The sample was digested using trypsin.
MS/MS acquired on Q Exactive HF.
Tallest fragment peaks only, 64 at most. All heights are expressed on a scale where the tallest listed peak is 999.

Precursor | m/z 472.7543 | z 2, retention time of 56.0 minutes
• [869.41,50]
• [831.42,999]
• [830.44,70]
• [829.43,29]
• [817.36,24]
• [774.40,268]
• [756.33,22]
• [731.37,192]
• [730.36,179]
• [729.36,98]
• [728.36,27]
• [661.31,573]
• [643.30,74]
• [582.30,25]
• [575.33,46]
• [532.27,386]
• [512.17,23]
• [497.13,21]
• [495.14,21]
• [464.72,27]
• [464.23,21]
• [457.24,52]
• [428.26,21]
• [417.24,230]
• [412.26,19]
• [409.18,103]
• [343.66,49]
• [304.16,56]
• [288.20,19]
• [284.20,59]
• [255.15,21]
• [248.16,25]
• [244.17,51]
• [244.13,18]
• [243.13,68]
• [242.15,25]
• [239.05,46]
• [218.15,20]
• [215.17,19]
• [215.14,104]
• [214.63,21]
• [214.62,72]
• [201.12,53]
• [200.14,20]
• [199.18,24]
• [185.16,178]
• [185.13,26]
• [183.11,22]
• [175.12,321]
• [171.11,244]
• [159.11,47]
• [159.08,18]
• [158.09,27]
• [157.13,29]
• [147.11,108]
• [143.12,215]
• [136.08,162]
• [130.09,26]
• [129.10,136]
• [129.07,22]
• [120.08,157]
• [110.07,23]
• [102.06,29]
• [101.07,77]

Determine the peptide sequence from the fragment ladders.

Precursor (2+) at m/z 472.7543: neutral mass 943.494 Da.

y ions, from the C-terminus, starting at water plus a proton (19.018):
y1 175.12: +156.10 = R
y2 304.16: +129.04 = E
y3 417.24: +113.08 = L/I
y4 532.27: +115.03 = D
y5 661.31: +129.04 = E
y6 774.40: +113.09 = L/I
y7 831.42: +57.02 = G
From the last y ion to the whole peptide (MH+): 113.08 = L/I

In the b series, reading runs from the N-terminus and begins at a proton (1.007):
b2 171.11: +170.10 = maybe A + V, or G + L/I; order not shown
b3 284.20: +113.09 = L/I

For the matched peptide, LGLEDLER, the calculated mass is 943.497 Da. The steps do not tell L from I, so the letters chosen there are not shown by the ladders.

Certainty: 0.99
Peak assignments: imm E at 102.06 | a(2) at 143.12 | y(1)-NH3 at 158.09 | b(2) at 171.11 | y(1) at 175.12 | int(LE-CO) at 215.14 | int(LE) at 243.13 | b(3) at 284.20 | y(2) at 304.16 | y(3) at 417.24 | y(4) at 532.27 | y(5)-H2O at 643.30 | y(5) at 661.31 | y(6) at 774.40 | y(7) at 831.42